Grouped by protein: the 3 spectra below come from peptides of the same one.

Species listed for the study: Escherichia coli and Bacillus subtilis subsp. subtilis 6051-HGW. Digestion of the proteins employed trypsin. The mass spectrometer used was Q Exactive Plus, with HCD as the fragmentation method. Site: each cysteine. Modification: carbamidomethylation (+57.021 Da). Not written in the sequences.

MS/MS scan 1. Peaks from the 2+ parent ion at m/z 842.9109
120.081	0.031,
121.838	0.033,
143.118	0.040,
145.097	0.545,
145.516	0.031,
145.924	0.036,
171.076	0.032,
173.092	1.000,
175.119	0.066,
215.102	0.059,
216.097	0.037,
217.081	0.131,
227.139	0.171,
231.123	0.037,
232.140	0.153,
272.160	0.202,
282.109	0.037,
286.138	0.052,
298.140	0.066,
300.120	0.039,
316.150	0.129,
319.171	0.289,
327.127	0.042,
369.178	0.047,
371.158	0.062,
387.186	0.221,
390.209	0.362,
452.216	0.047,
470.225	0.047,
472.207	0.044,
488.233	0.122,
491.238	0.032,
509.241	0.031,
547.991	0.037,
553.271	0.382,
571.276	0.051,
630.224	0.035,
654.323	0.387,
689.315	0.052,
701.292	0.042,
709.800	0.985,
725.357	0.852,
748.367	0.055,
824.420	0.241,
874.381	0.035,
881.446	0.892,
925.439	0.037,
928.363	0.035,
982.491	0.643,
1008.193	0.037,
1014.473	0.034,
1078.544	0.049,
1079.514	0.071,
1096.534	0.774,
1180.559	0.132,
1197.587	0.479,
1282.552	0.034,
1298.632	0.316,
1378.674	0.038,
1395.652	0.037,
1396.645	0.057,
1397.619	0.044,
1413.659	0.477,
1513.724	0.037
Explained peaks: b2 (173.09); y9 (881.45); y7 (725.36); y11 (1096.53); y10 (982.49); a2 (145.10); y12 (1197.59); y14 (1413.66); y6 (654.32); y5 (553.27); y4 (390.21); y13 (1298.63); y3 (319.17); y8 (824.42); b4 (387.19); b3 (272.16); y2 (232.14); y12-NH3 (1180.56); internal DT (217.08); internal VDT (316.15); b5 (488.23); y11-NH3 (1079.51); internal VDT-H2O (298.14); y1 (175.12); internal VD (215.10); y14-H2O 13C (1396.65); internal AVD (286.14); b6-H2O (571.28); b4-H2O (369.18); b5-H2O (470.23); y14-H2O (1395.65); internal TN (216.10); b11-NH3 (1014.47)
Candidate sequences:
  TAVDTTNTGVATYASGR | 0.99

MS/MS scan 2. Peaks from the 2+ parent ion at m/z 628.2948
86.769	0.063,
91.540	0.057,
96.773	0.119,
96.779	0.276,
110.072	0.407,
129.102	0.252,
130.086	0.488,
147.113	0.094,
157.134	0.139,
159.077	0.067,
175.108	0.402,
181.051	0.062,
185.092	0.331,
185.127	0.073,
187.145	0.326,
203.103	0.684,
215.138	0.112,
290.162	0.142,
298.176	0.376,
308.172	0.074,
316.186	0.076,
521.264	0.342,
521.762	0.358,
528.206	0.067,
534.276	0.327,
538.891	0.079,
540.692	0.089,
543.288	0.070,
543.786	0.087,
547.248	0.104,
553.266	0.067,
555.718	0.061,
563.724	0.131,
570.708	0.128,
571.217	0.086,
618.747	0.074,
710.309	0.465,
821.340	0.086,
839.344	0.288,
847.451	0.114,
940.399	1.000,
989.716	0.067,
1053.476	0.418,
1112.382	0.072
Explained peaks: y8 (940.40); b2 (203.10); y1-NH3 (130.09); y6 (710.31); y9 (1053.48); a2 (175.11); b3-H2O (298.18); b2-H2O (185.09); internal TI-CO (187.15); y7 (839.34); y1-H2O (129.10); internal TI (215.14); y5 (547.25); y1 (147.11); y7-H2O (821.34); b3 (316.19)
Candidate sequences:
  TTITEYNNDGK | 0.99

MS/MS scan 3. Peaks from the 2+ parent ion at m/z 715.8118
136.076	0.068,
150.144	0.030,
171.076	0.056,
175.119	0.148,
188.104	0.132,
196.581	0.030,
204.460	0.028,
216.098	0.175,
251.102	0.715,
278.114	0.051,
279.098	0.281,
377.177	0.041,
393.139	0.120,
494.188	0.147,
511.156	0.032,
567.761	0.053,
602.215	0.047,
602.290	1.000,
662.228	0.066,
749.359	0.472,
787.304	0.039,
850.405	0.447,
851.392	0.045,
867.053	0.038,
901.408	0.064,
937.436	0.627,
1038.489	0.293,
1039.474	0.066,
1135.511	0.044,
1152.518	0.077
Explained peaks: y5 (602.29); a2 (251.10); y8 (937.44); y6 (749.36); y7 (850.41); y9 (1038.49); b2 (279.10); internal NT (216.10); y1 (175.12); b4 (494.19); internal NT-CO (188.10); b3 (393.14); y10 (1152.52); imm. Y (136.08); y10-H2O^2 (567.76); internal YN (278.11); y10-NH3 (1135.51); y3 (377.18)
Candidate sequences:
  DYNTSTFPQSDR | 0.99

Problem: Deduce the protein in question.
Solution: Uncharacterized protein YddB (yddB, P31827, Escherichia coli).

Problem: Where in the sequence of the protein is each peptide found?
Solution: DYNTSTFPQSDR (300-311), TTITEYNNDGK (588-598), TAVDTTNTGVATYASGR (764-780).

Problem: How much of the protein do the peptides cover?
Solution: The peptides cover 40 of the 790 residues, i.e. 5%.